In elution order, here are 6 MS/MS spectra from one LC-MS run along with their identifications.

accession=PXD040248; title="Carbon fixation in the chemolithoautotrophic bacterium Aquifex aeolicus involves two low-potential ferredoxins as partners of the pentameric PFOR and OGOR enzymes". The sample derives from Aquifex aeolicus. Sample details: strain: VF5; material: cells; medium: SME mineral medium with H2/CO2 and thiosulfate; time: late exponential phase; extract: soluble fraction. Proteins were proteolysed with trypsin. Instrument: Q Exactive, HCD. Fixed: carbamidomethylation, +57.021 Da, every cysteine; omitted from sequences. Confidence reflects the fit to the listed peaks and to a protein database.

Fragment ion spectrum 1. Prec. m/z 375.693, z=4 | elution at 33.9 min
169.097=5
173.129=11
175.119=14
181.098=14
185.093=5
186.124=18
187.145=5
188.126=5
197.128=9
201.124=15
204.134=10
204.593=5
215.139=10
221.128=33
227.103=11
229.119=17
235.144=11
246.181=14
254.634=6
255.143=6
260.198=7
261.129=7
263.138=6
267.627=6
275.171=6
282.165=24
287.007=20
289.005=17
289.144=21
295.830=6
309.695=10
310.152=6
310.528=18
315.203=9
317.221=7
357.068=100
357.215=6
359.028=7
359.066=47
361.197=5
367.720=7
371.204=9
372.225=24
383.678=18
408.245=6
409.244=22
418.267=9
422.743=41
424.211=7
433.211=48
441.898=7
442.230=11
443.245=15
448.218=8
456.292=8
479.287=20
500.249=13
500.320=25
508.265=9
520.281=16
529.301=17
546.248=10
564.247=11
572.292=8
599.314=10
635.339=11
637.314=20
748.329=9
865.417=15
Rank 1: VEEHRVDPEYVK (good, 90%)
Explained intensity: 18% | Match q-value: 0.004
Interpreted peaks:
201.124,a(2)
229.119,b(2)
246.181,y(2)
289.144,b(7)(3+)
409.244,y(3)
433.211,b(7)(2+)
520.281,y(4)-H2O
635.339,y(5)
865.417,b(7)

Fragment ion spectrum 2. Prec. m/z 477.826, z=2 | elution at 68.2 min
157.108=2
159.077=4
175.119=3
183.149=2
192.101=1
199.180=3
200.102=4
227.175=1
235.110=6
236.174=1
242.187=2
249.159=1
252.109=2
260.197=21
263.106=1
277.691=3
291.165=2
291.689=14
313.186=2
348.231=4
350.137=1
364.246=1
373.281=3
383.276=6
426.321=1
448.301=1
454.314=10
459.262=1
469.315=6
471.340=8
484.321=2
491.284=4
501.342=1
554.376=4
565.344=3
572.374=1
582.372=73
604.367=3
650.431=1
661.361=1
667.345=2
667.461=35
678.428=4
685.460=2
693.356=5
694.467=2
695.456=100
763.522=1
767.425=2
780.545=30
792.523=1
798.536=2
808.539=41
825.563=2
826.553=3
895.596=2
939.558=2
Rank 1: RLIAQLIK (firm, 99%)
Explained intensity: 84% | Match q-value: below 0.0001
Interpreted peaks:
199.180,int(LI-CO)
200.102,int(AQ)
227.175,int(LI)
242.187,y(2)-H2O
260.197,y(2)
291.689,b(5)(2+)
313.186,int(IAQ)
348.231,b(6)(2+)
373.281,y(3)
383.276,b(3)
426.321,a(4)
454.314,b(4)
469.315,prec-NH3(2+)
501.342,y(4)
554.376,a(5)
565.344,b(5)-NH3
572.374,y(5)
582.372,b(5)
667.461,a(6)
678.428,b(6)-NH3
685.460,y(6)
695.456,b(6)
780.545,a(7)
798.536,y(7)
808.539,b(7)

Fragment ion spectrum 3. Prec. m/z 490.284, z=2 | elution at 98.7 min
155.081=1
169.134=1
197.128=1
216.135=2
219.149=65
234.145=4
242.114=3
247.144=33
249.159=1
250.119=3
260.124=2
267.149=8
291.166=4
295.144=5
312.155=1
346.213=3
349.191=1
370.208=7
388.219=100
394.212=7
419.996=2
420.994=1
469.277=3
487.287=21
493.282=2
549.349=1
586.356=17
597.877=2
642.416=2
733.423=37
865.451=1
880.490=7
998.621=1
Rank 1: VFFVVPGSK (firm, 99%)
Explained intensity: 94% | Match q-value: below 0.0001
Interpreted peaks:
155.081,int(PG)
169.134,int(VP-CO)
197.128,int(VP)
216.135,y(2)-H2O
219.149,a(2)
234.145,y(2)
242.114,int(PGS)
247.144,b(2)
267.149,int(FF-CO)
291.166,y(3)
295.144,int(FF)
346.213,int(FVV)
370.208,y(4)-H2O
388.219,y(4)
394.212,b(3)
469.277,y(5)-H2O
487.287,y(5)
493.282,b(4)
586.356,y(6)
733.423,y(7)
880.490,y(8)

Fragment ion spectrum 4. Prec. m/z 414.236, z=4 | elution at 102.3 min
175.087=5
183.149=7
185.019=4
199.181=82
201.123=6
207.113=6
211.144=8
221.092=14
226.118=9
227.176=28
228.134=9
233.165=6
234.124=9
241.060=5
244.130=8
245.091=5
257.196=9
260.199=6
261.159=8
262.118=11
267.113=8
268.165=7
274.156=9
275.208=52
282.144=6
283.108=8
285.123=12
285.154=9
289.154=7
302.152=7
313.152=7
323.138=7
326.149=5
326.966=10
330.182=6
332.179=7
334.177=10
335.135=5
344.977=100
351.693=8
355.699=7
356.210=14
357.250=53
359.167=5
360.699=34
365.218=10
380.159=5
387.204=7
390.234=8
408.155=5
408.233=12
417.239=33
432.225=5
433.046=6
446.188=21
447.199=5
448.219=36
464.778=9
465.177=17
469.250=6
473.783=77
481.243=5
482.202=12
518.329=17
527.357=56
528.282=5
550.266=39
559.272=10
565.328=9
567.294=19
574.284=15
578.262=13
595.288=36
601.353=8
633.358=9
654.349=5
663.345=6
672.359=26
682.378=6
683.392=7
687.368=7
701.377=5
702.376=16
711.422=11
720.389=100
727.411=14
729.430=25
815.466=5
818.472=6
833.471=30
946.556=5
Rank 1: YGLNFILLSDKDKK (firm, 99%)
Explained intensity: 41% | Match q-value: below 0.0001
Interpreted peaks:
221.092,b(2)
257.196,y(2)-H2O
275.208,y(2)
285.154,int(GLN)
334.177,b(3)
351.693,y(6)-H2O(2+)
360.699,y(6)(2+)
390.234,y(3)
408.233,y(7)-H2O(2+)
417.239,y(7)(2+)
432.225,int(GLNF)
446.188,int(SDKD)
448.219,b(4)
464.778,y(8)-H2O(2+)
473.783,y(8)(2+)
518.329,y(4)
567.294,a(5)
578.262,b(5)-NH3
595.288,b(5)
633.358,y(5)
702.376,y(6)-H2O
720.389,y(6)
815.466,y(7)-H2O
833.471,y(7)
946.556,y(8)

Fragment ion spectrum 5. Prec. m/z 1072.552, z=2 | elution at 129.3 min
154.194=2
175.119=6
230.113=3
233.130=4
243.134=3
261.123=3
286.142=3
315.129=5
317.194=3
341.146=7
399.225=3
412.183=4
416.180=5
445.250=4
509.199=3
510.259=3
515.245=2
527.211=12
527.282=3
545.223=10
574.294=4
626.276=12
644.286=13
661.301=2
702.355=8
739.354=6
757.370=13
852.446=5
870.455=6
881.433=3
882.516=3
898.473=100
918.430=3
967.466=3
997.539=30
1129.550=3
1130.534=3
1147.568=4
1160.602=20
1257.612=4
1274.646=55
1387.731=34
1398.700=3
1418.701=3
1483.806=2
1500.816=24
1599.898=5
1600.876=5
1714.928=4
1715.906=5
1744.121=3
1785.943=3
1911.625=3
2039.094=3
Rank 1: ETQADVLINYVPVGAEQAAR (firm, 99%)
Explained intensity: 88% | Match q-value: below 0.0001
Interpreted peaks:
175.119,y(1)
230.113,int(TQ)
286.142,int(ADV)
315.129,int(QAD)
317.194,y(3)
341.146,b(3)-H2O
399.225,int(ADVL)
412.183,b(4)-H2O
416.180,int(TQAD)
445.250,y(4)
527.211,b(5)-H2O
545.223,b(5)
574.294,y(5)
626.276,b(6)-H2O
644.286,b(6)
702.355,y(7)
739.354,b(7)-H2O
757.370,b(7)
852.446,b(8)-H2O
870.455,b(8)
898.473,y(9)
967.466,b(9)-NH3
997.539,y(10)
1129.550,b(10)-H2O
1130.534,b(10)-NH3
1147.568,b(10)
1160.602,y(11)
1257.612,y(12)-NH3
1274.646,y(12)
1387.731,y(13)
1483.806,y(14)-NH3
1500.816,y(14)
1599.898,y(15)
1714.928,y(16)
1785.943,y(17)

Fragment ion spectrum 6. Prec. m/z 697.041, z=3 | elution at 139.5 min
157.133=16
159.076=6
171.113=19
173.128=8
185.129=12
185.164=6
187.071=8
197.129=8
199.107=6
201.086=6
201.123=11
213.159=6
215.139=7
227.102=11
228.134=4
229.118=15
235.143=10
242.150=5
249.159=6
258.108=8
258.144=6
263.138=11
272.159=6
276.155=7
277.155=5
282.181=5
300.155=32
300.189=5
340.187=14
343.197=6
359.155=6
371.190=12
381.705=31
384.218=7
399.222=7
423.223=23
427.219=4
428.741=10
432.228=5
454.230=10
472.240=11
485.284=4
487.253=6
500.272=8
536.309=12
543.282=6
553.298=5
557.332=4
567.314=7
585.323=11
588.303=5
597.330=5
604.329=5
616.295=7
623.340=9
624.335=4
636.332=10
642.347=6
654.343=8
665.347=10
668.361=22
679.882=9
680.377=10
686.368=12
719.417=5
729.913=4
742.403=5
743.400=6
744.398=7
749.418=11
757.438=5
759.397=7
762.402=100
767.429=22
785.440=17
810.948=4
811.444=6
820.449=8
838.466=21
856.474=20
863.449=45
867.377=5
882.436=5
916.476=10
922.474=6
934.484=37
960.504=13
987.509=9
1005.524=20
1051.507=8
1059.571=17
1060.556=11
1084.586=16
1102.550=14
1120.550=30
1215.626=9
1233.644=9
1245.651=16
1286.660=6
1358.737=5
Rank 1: LGAETLTVALDAATPELFEK (firm, 99%)
Explained intensity: 71% | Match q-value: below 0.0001
Interpreted peaks:
157.133,int(AL-CO)
159.076,int(DA-CO)
171.113,b(2)
173.128,int(TV-CO)
185.129,int(AL)
187.071,int(DA)
197.129,int(TL-H2O)
199.107,int(TP)
201.086,int(AE)
201.123,int(TV)
215.139,int(TL)
227.102,int(PE)
229.118,int(LD)
242.150,b(3)
258.108,int(GAE)
258.144,y(2)-H2O
272.159,int(TVA)
276.155,y(2)
300.155,int(ALD)
340.187,int(PEL)
343.197,a(4)
359.155,int(GAET)
371.190,b(4)
381.705,y(6)(2+)
399.222,int(VALD)
423.223,y(3)
432.228,y(7)(2+)
454.230,b(5)-H2O
472.240,b(5)
487.253,int(PELF)
536.309,y(4)
557.332,a(6)
567.314,b(6)-H2O
585.323,b(6)
616.295,int(PELFE)
665.347,y(5)
668.361,b(7)-H2O
686.368,b(7)
744.398,y(6)-H2O
762.402,y(6)
767.429,b(8)-H2O
785.440,b(8)
838.466,b(9)-H2O
856.474,b(9)
863.449,y(7)
916.476,y(8)-H2O
934.484,y(8)
987.509,y(9)-H2O
1005.524,y(9)
1084.586,b(11)
1102.550,y(10)-H2O
1120.550,y(10)
1215.626,y(11)-H2O
1233.644,y(11)
1286.660,y(12)-H2O